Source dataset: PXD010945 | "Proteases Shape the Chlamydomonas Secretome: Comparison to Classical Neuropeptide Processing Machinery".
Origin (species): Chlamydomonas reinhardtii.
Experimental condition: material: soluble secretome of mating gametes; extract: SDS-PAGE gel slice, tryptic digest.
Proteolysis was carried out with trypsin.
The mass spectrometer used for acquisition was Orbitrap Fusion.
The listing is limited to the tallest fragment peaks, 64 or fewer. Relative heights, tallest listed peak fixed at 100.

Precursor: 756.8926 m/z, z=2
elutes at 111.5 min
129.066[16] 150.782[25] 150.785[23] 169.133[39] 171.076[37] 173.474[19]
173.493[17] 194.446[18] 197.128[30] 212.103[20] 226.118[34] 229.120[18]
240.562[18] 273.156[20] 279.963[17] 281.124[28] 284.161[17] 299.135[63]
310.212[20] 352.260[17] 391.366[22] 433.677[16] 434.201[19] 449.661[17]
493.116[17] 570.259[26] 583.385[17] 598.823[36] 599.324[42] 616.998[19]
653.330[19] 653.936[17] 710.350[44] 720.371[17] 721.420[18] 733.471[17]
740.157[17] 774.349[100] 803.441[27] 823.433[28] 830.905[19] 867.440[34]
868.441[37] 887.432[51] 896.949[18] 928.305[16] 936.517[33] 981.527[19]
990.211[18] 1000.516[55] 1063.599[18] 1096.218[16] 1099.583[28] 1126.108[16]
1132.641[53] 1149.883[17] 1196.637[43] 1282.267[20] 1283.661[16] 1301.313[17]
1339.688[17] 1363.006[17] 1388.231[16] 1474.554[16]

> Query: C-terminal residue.
Lysine (K).

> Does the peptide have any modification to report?
Yes. The peptide carries the following: oxidation on M12.

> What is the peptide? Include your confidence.
GATSPVLLGFFM[Oxidation]EK
Reliability: almost certain

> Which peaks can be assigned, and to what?
b2 = 129.07; b3-H2O = 212.10; SPV internal = 284.16; b4-H2O = 299.14; PVL internal = 310.21; y4 = 570.26; y10++ = 598.82; y10++ M+1 = 599.32; y5-CH4SO = 653.33; y6-CH4SO = 710.35; b8-H2O = 721.42; y6 = 774.35; y7-CH4SO = 823.43; y7 = 887.43; y8-CH4SO = 936.52; y8 = 1000.52; y9 = 1099.58; y10-CH4SO = 1132.64; y10 = 1196.64; y11 = 1283.66

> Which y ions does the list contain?
y4, y6, y7, y8, y9, y10 and y11.

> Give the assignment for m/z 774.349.
m/z: 774.349 | Ion: y6 | Description: the last 6 residues (GFFMEK), charge 1+